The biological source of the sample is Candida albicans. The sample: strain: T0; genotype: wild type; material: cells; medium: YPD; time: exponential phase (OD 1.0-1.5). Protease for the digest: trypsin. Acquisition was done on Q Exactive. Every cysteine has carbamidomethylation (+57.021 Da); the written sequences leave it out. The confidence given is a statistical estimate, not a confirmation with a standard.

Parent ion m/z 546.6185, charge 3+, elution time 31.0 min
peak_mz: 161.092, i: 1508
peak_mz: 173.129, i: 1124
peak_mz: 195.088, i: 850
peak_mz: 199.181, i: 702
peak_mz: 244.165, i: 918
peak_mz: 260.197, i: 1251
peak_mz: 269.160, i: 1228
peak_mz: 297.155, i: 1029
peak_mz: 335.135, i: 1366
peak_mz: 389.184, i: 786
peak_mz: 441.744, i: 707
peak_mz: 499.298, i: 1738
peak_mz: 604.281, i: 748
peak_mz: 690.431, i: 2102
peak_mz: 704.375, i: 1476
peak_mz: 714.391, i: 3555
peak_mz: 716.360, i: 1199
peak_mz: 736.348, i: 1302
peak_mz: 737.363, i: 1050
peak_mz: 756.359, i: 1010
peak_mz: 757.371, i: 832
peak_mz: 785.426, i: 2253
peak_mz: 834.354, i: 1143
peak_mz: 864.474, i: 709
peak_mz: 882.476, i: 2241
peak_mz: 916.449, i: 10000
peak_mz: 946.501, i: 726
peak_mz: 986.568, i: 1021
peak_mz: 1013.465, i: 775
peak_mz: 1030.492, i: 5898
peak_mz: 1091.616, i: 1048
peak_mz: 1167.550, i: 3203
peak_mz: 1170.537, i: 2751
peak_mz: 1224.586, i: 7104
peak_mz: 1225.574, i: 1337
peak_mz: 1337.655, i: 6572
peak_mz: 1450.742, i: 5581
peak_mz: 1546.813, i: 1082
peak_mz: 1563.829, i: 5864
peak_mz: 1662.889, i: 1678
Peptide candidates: {"SGHYTPIPAGSAPLNR": "fairly confident, 90%"}
PTMs: none
Calculated monoisotopic mass: 1636.8322 Da
Mass error: +0.9 ppm
Explained intensity: 14%
Cleavages seen: 4 of 15
From protein: H/ACA ribonucleoprotein complex subunit CBF5 (CBF5, O43101)
Position in protein: 37-52
Species: Candida albicans
Order not fixed by the main ion series: S1-I7, G10-A12, P13-R16
Fragment assignments: 441.744 -> y(9)^2+, 499.298 -> y(4), 714.391 -> y(7), 756.359 -> b(7), 785.426 -> y(8), 864.474 -> y(9)-18, 882.476 -> y(9)